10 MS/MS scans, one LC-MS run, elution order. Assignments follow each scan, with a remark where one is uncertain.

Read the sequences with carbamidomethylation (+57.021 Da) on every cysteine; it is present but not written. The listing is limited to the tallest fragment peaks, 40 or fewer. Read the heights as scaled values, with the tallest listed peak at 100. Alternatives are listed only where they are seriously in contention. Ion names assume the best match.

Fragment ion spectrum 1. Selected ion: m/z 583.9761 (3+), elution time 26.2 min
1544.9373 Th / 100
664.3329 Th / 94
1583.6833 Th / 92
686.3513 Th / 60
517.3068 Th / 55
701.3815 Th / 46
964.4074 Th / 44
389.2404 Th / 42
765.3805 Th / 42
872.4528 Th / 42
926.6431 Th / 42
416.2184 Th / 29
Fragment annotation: y(3) at 389.2404 | y(5) at 517.3068 | y(6) at 664.3329 | y(7) at 765.3805 | b(9) at 872.4528 | y(7)-CH4SO at 701.3815
Candidate peptides:
#1 SVIKSNGGELTM(ox)GAIEK, probability 90%
Modified residues: oxidation on M12 | Precursor mass error: +4.9 ppm | Share of listed intensity explained: 47% | Stretches of unproven order: S1-E9, G13-A14, I15-K17

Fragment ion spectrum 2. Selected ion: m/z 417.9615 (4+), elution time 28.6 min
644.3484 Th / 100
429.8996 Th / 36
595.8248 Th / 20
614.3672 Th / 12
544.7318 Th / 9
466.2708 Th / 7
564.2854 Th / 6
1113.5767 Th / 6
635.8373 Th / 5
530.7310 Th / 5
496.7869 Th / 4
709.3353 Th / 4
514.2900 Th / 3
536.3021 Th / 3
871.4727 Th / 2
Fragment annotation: y(3) at 466.2708 | y(6) at 871.4727 | y(7) 2+ at 514.2900 | y(8) 2+ at 595.8248 | y(9) 2+ at 644.3484 | y(9) 3+ at 429.8996 | y(9)-NH3 2+ at 635.8373 | internal PYRYE at 709.3353
Candidate peptides:
#1 MSYPYRYELYKR, probability 90%
Modified residues: none | Precursor mass error: +2.3 ppm | Share of listed intensity explained: 80% | Stretches of unproven order: M1-Y3, Y7-L9, Y10-R12

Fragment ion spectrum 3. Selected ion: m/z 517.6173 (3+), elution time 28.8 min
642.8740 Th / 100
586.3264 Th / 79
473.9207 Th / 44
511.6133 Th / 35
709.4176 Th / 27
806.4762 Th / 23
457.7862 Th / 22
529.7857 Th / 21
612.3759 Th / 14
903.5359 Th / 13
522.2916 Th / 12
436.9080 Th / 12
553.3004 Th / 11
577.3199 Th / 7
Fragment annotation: y(8) 2+ at 522.2916 | y(9) 2+ at 586.3264 | y(10) 2+ at 642.8740 | y(5)-NH3 at 612.3759 | y(9)-H2O 2+ at 577.3199 | p-H2O 3+ at 511.6133
Candidate peptides:
#1 EHLQEERIEVRI, probability 90%
Modified residues: none | Precursor mass error: +5.7 ppm | Share of listed intensity explained: 59% | Stretches of unproven order: E1-H2, E5-I12

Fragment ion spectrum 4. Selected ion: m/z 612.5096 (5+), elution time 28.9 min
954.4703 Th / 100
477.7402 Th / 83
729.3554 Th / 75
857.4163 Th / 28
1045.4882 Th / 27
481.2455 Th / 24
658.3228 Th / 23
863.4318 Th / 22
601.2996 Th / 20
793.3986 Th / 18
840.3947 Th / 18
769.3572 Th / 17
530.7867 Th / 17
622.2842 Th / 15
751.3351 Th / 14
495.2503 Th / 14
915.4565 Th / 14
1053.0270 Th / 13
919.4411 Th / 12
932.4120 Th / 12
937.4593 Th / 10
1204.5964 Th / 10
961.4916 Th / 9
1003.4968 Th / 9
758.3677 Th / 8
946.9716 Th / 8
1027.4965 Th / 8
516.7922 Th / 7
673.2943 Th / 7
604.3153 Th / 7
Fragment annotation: y(4) at 495.2503 | y(5) at 658.3228 | y(6) at 729.3554 | y(7) at 857.4163 | y(8) at 954.4703 | y(8) 2+ at 477.7402 | b(9) at 1045.4882 | b(19) 2+ at 1003.4968 | b(20) 2+ at 1053.0270 | y(7)-NH3 at 840.3947 | y(8)-NH3 at 937.4593 | y(11)-H2O 2+ at 604.3153 | b(9)-H2O at 1027.4965
Candidate peptides:
#1 IYFKYEGGSPAGSHKPNTAVPQAYYNAK, probability 90%
Modified residues: none | Precursor mass error: +4.3 ppm | Share of listed intensity explained: 64% | Stretches of unproven order: I1-S9, P10-A19, Y25-K28

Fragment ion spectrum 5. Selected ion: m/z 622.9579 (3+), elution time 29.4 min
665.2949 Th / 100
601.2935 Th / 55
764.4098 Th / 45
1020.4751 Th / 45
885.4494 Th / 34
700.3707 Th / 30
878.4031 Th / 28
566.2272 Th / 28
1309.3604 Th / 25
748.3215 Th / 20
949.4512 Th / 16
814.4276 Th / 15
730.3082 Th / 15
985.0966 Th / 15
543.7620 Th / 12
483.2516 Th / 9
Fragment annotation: y(4) at 566.2272 | y(5) at 665.2949 | y(7) at 878.4031 | y(8) at 949.4512 | y(9) at 1020.4751 | b(8) at 748.3215 | y(5)-CH4SO at 601.2935 | y(6)-CH4SO at 700.3707 | y(8)-CH4SO at 885.4494 | b(8)-H2O at 730.3082
Candidate peptides:
#1 GTNSDTTAVAANVVM(ox)DER, probability 90%
Modified residues: oxidation on M15 | Precursor mass error: +5.0 ppm | Share of listed intensity explained: 75% | Stretches of unproven order: G1-A8, N12-V13, M15-R18

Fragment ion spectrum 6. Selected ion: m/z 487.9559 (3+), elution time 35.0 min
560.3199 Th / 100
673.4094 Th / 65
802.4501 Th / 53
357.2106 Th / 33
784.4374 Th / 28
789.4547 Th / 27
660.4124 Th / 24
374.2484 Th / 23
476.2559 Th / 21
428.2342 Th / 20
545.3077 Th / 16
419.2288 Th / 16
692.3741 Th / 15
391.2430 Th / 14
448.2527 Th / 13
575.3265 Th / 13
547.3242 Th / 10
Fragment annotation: y(4) at 560.3199 | y(5) at 673.4094 | y(6) at 802.4501 | b(6) at 660.4124 | b(7) at 789.4547 | y(6)-H2O at 784.4374 | internal YVGV at 419.2288 | internal LWQ at 428.2342
Candidate peptides:
#1 LKYVGVELWQVK, probability 90%
Modified residues: none | Precursor mass error: +4.6 ppm | Share of listed intensity explained: 68% | Stretches of unproven order: L1-V6, W9-K12

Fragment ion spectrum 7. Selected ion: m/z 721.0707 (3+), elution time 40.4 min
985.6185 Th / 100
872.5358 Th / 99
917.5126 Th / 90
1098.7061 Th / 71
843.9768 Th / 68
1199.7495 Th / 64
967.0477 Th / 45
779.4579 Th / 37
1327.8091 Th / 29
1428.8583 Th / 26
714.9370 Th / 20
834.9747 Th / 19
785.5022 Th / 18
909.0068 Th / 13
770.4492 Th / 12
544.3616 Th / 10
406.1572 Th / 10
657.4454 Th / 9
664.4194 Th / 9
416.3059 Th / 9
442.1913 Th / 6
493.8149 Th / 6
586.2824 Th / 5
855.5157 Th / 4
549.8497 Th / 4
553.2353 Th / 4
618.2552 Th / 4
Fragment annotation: y(3) at 416.3059 | y(4) at 544.3616 | y(5) at 657.4454 | y(6) at 785.5022 | y(7) at 872.5358 | y(8) at 985.6185 | y(9) at 1098.7061 | y(9) 2+ at 549.8497 | y(10) at 1199.7495 | y(11) at 1327.8091 | y(11) 2+ at 664.4194 | y(12) at 1428.8583 | y(12) 2+ at 714.9370 | y(13) 2+ at 779.4579 | y(14) 2+ at 843.9768 | y(15) 2+ at 917.5126 | y(16) 2+ at 967.0477 | y(7)-NH3 at 855.5157 | y(13)-H2O 2+ at 770.4492 | y(14)-H2O 2+ at 834.9747 | y(15)-NH3 2+ at 909.0068 | b(5)-H2O at 586.2824
Candidate peptides:
#1 EVVFEETQTLLSQIQLKR, probability 99%
Modified residues: none | Precursor mass error: +5.2 ppm | Share of listed intensity explained: 96% | Stretches of unproven order: E1-V2, L16-R18

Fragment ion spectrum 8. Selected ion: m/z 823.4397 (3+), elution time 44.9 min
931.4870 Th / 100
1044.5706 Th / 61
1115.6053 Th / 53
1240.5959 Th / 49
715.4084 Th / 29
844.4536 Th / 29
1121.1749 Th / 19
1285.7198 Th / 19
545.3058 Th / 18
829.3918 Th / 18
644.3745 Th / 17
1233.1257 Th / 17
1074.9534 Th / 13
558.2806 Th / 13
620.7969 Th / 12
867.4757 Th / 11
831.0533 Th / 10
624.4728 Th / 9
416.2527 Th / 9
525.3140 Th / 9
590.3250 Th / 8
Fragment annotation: y(5) at 545.3058 | y(6) at 644.3745 | y(7) at 715.4084 | y(8) at 844.4536 | y(9) at 931.4870 | y(10) at 1044.5706 | y(11) at 1115.6053 | y(13) at 1285.7198 | b(5) at 558.2806 | b(8) at 829.3918 | b(13) at 1240.5959
Candidate peptides:
#1 ILESDPSSPGSLGIAISEAVEVAAR, probability 90%
Modified residues: none | Precursor mass error: +6.7 ppm | Share of listed intensity explained: 77% | Stretches of unproven order: I1-D5, P6-S8, P9-L12, E21-R25

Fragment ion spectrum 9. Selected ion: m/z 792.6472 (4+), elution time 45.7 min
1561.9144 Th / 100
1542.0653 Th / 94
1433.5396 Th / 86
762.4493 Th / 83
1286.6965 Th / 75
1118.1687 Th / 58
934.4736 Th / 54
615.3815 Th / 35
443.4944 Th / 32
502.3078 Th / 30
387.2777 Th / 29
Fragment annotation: y(3) at 387.2777 | y(4) at 502.3078 | y(5) at 615.3815 | y(6) at 762.4493
Candidate peptides:
#1 GTNSDTTAVAANVVM(ox)DERQMNALFLDLVR, probability 30%
#2 GTNSDTTAVAANVVMDERQM(ox)NALFLDLVR, probability 30%
Same sequence; the site is what is uncertain.

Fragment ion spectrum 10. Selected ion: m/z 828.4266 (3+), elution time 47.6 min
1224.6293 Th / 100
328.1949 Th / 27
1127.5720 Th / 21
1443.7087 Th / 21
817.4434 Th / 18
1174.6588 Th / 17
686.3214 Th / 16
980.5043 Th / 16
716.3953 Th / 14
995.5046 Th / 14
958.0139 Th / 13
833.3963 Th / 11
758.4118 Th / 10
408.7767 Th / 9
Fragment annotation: y(6) at 716.3953 | y(7) at 817.4434 | y(8) at 980.5043 | y(9) at 1127.5720 | y(10) at 1224.6293
Candidate peptides:
#1 LDVVPGAM(ox)ELAFPFYTLEDAIR, probability 60%

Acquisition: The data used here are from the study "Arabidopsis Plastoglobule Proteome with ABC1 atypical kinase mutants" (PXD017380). Sample species: Arabidopsis thaliana. The study asks how loss of ABC1 atypical kinases changes the protein composition of chloroplast plastoglobules and thylakoids in Arabidopsis. Wild type and null mutants abc1k1, abc1k3 and abc1k6 were grown on soil, and plastoglobule and thylakoid proteins were separated on two gels (biological replicates). Each lane was cut into gel slices and analysed by label-free LC-MS/MS. Protein cleavage by trypsin. MS/MS acquired on Q Exactive.